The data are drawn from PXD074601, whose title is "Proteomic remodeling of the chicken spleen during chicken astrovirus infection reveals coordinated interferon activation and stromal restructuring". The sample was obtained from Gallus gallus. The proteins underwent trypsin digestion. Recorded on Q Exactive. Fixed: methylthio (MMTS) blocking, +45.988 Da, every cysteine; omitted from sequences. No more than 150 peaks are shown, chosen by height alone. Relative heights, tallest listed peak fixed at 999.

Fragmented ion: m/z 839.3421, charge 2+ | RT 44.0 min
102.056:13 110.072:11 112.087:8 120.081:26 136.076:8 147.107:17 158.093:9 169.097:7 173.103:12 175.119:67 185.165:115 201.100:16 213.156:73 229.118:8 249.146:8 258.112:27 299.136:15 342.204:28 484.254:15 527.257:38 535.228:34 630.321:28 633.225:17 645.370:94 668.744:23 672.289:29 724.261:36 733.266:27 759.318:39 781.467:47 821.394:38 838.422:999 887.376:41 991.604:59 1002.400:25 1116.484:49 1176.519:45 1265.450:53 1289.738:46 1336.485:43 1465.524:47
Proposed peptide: LVEACNDQSHNMDR
Match confidence: 0.99
Mods: only the fixed ones
Formula: C64H104N22O25S3
Intensity explained: 32%
Bonds covered: 9 of 13
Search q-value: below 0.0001
Neutral mass: 1676.670 Da
Peak assignments:
E immonium	102.056
H immonium	110.072
R-NH3 immonium	112.087
y1-NH3	158.093
y1	175.119
a2	185.165
b2	213.156
internal VE	229.118
b3	342.204
y4	535.228
y10 2+	633.225
y11 2+	668.744
y5	672.289
y12-H2O 2+	724.261
y12 2+	733.266
y6	759.318
y7	887.376
y8	1002.400
y10	1265.450
y11	1336.485
y12	1465.524